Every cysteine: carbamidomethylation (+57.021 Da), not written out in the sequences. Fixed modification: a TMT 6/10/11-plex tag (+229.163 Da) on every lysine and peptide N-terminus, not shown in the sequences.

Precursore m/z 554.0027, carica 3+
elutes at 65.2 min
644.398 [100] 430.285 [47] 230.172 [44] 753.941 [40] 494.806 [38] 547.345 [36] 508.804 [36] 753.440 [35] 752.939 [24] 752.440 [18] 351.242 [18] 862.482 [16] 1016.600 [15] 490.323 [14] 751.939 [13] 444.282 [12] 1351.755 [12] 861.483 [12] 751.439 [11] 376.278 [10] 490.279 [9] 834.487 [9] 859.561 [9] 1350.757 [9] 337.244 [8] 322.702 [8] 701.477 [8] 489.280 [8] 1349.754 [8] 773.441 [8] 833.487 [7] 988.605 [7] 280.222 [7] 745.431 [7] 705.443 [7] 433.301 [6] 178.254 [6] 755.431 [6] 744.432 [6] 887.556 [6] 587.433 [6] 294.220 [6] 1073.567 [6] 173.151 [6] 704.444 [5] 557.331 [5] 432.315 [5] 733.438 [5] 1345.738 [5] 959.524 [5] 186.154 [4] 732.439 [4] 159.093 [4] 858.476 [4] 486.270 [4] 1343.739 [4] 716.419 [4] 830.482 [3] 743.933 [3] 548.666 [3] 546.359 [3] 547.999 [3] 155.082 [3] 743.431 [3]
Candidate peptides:
1. KNWEPGGGK (prob. 0.99)
PTMs: only the fixed ones; Chemical formula: C67[13C]12H125N16[15N]3O19; Cleavages seen: 8 of 8; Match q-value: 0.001; Measured neutral mass: 1658.986 Da; Order not fixed by the main ion series: none
Matched peaks: 644.40 y5; 230.17 tag ion; 547.35 y4; 508.80 b4^2+; 351.24 b2^2+; 1016.60 b4; 490.32 y3; 444.28 b3^2+; 376.28 y1; 859.56 a3; 322.70 y5^2+; 701.48 b2; 773.44 y6; 988.61 a4; 433.30 y2; 755.43 y6-H2O; 887.56 b3; 587.43 b1; 294.22 b1^2+; 1073.57 y8; 557.33 b5^2+; 959.52 y7; 159.09 imm W; 548.00 precursor-H2O^3+; 155.08 internal PG

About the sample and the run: Sample organism: Desulfitobacterium hafniense DCB-2. Experimental condition: strain: DCB-2; material: cells; extract: OFF-Gel peptide fraction; fraction: 11. The proteins underwent trypsin digestion. The measurements used Orbitrap Fusion Lumos as the mass spectrometer and HCD for fragmentation.